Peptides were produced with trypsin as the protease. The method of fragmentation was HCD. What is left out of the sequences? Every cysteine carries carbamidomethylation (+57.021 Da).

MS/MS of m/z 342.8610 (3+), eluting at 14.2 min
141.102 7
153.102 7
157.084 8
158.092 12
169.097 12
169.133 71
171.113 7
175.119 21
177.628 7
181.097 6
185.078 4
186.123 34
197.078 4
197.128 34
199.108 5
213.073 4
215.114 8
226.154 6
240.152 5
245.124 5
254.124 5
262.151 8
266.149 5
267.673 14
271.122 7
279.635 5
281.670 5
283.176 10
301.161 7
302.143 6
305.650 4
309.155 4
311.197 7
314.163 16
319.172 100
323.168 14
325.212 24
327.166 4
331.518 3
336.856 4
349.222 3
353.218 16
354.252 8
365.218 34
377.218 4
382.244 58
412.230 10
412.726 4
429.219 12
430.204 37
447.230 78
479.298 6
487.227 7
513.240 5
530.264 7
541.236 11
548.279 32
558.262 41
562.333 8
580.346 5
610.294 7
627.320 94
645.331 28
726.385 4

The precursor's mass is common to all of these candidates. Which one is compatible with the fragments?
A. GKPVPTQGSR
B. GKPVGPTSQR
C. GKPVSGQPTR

Answer: A

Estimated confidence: very strong
Annotation: y1-NH3 = 158.092, b2-NH3 = 169.097, PV-CO internal = 169.133, PT-CO internal = 171.113, y1 = 175.119, PT-H2O internal = 181.097, b2 = 186.123, PV internal = 197.128, PT internal = 199.108, y4-H2O++ = 215.114, KP internal = 226.154, b5++ = 240.152, y2-NH3 = 245.124, y2 = 262.151, b3-NH3 = 266.149, b6-H2O++ = 281.670, b3 = 283.176, y3-H2O = 301.161, y3-NH3 = 302.143, PTQ-H2O internal = 309.155, y6-H2O++ = 314.163, y3 = 319.172, y6++ = 323.168, PTQ internal = 327.166, prec-H2O+++ = 336.856, a4 = 354.252, b4-NH3 = 365.218, b4 = 382.244, y4-H2O = 429.219, y4-NH3 = 430.204, y4 = 447.230, b5 = 479.298, y5-H2O = 530.264, y5 = 548.279, b6-H2O = 562.333, b6 = 580.346, y6-H2O = 627.320, y6 = 645.331, y7-H2O = 726.385